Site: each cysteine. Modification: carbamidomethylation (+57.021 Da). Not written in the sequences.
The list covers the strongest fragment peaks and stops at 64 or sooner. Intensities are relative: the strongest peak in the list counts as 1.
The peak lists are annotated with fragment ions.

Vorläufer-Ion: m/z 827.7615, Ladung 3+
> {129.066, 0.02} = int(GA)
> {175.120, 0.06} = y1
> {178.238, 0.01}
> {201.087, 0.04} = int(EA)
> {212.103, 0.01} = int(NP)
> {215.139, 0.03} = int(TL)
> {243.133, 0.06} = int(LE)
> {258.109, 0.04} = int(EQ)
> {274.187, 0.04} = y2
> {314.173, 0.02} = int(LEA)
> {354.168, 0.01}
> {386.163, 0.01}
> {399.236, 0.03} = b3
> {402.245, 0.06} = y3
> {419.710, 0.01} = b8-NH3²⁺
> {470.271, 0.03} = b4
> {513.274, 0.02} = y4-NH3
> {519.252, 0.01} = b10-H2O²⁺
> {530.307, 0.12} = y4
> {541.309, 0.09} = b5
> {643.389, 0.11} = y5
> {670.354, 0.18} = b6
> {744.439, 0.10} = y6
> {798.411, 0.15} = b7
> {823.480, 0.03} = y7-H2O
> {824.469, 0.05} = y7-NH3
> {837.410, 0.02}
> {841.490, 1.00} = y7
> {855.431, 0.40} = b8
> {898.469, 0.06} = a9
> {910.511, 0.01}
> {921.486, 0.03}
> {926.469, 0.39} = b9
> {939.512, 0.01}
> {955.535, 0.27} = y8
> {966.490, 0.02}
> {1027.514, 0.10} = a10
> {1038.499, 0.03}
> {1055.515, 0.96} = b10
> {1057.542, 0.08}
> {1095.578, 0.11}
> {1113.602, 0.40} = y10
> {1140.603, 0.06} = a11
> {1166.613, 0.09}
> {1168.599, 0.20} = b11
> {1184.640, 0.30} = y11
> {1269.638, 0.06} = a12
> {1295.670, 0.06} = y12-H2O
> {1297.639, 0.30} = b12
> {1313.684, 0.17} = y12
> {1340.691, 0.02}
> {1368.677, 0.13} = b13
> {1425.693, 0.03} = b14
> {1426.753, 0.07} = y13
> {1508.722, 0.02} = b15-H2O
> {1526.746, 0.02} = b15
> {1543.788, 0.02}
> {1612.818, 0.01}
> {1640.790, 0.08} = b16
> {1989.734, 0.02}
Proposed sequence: RLEAAEQGAELEAGTNPTLQQVR, probability 0.99
PTMs: none | Formula: C103H173N33O38 | Monoisotopic mass: 2480.2619 Da | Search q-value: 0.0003 | Neutral mass: 2480.263 Da

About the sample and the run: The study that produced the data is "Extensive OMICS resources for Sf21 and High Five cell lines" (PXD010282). Species in the dataset: Spodoptera frugiperda and Trichoplusia ni. Protease for the digest: trypsin. These are deconvoluted peaks, so an ion of higher charge, the precursor included, can appear at its 1+ m/z.